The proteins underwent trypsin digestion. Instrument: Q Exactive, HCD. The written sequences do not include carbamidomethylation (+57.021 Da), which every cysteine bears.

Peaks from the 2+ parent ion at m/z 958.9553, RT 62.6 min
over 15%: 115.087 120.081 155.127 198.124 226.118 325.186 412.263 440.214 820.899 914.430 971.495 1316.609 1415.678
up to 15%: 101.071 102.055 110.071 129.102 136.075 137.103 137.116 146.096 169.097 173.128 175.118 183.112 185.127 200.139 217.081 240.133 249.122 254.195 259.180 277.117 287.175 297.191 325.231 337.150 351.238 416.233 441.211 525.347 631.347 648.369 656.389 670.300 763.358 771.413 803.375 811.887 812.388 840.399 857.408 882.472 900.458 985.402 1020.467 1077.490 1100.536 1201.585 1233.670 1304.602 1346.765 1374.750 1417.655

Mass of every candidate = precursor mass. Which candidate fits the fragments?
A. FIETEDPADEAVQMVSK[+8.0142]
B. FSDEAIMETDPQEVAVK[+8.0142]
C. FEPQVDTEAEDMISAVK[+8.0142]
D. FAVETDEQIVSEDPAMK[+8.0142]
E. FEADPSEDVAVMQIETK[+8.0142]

Answer: C

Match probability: 99%
Peaks accounted for: {"y1": 155.127, "y2": 254.195, "y3": 325.231, "y4": 412.263, "y5": 525.347, "y6": 656.389, "y7": 771.413, "y8": 900.458, "y9": 971.495, "y10": 1100.536, "y11": 1201.585, "y12": 1316.609, "y13": 1415.678, "y15(2+)": 820.899, "b2": 277.117, "y1-H2O": 137.116, "y15-H2O(2+)": 811.887, "y15-NH3(2+)": 812.388, "a2": 249.122, "int PQV": 325.186, "int PQVD": 440.214, "int PQVDTE": 670.300, "immonium Q": 101.071, "immonium E": 102.055, "immonium F": 120.081}